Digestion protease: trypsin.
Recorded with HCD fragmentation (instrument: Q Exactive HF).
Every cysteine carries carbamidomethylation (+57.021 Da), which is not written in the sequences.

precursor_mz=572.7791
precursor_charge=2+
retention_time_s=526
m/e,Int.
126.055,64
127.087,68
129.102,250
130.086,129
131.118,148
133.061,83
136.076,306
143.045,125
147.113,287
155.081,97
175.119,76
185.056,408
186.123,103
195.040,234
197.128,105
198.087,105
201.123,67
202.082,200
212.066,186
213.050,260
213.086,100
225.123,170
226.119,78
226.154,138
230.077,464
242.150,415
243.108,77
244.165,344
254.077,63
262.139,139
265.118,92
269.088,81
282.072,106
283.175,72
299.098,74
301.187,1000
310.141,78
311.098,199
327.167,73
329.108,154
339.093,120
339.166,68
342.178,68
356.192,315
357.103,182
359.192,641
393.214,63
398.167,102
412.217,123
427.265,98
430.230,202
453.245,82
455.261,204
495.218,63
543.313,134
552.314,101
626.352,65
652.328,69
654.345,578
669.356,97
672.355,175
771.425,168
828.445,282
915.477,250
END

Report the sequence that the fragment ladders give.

With m/z 572.7791 and charge 2+, the precursor has a neutral mass of 1143.544 Da.

Reading from the C-terminal end, the y series starts at water plus a proton (19.018):
y1 147.113: +128.095 = K
y2 244.165: +97.052 = P
y3 301.187: +57.022 = G
y4 430.230: +129.043 = E
y5 543.313: +113.083 = L/I
y6 672.355: +129.042 = maybe E
y7 771.425: +99.070 = V
y8 828.445: +57.020 = G
y9 915.477: +87.032 = S
From the end of the y ladder to the whole peptide (MH+): 229.07 = a gap that could be D + N

What the steps support is [229.07]SGV[129.042]LEGPK; they leave the rest open. L is written for L/I.

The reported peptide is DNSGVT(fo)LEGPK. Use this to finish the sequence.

229.07 = DN (calculated 229.070)
129.042 = T(fo) (calculated 129.043)
The peptide's calculated mass is 1143.541 Da.

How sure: very likely
Peak annotations:
y1 147.113
y2 244.165
y3 301.187
y4 430.230
y5 543.313
y6 672.355
y7 771.425
y8 828.445
y9 915.477
b2 230.077
y1-H2O 129.102
y1-NH3 130.086
y2-H2O 226.154
y3-H2O 283.175
y4-H2O 412.217
y6-H2O 654.345
b2-H2O 212.066
b2-NH3 213.050
b3-H2O 299.098
b4-NH3 357.103
a2 202.082
internal GP-CO 127.087
internal GP 155.081